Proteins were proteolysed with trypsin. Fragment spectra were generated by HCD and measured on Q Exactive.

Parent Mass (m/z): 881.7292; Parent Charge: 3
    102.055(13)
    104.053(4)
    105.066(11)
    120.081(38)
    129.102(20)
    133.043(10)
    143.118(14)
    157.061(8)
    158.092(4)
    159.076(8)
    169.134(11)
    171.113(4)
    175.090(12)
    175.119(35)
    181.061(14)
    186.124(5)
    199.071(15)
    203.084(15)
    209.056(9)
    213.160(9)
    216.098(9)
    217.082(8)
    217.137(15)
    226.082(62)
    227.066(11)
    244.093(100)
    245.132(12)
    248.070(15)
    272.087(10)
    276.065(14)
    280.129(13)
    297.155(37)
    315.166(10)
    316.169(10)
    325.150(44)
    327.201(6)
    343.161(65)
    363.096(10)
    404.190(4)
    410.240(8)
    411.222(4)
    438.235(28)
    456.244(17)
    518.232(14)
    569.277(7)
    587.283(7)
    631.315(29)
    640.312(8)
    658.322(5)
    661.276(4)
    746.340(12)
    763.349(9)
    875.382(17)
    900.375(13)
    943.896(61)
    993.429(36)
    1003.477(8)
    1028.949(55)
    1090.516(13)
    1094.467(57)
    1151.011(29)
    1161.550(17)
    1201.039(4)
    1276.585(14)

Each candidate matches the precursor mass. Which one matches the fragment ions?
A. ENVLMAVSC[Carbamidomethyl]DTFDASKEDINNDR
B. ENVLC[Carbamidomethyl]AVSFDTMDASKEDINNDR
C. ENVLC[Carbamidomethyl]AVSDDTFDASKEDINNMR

Candidate A. Matched b and y ion counts: 21 for A, 15 for B and 6 for C.

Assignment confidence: 99%
Labelled peaks:
ion	m/z
a1	102.06
immonium M	104.05
immonium F	120.08
immonium C(cam)	133.04
internal AV-CO	143.12
y1-NH3	158.09
internal AS	159.08
internal AV	171.11
internal MA-CO	175.09
y1	175.12
internal DT-H2O	199.07
internal MA	203.08
internal VL	213.16
a2	216.10
internal DT	217.08
internal LM-CO	217.14
b2-H2O	226.08
b2-NH3	227.07
b2	244.09
internal LM	245.13
internal SC[Carbamidomethyl]	248.07
internal C[Carbamidomethyl]D	276.07
a3	315.17
internal LMA	316.17
b3-H2O	325.15
internal NVL	327.20
b3	343.16
internal SC[Carbamidomethyl]D	363.10
y3	404.19
b4-H2O	438.24
b4	456.24
y4	518.23
b5-H2O	569.28
b5	587.28
y5	631.32
b6-H2O	640.31
b6	658.32
y6	746.34
y7	875.38
y15^2+	900.38
y16^2+	943.90
y17^2+	993.43
y8	1003.48
y18^2+	1028.95
y9	1090.52
y19^2+	1094.47
y20^2+	1151.01
y10	1161.55
y11	1276.59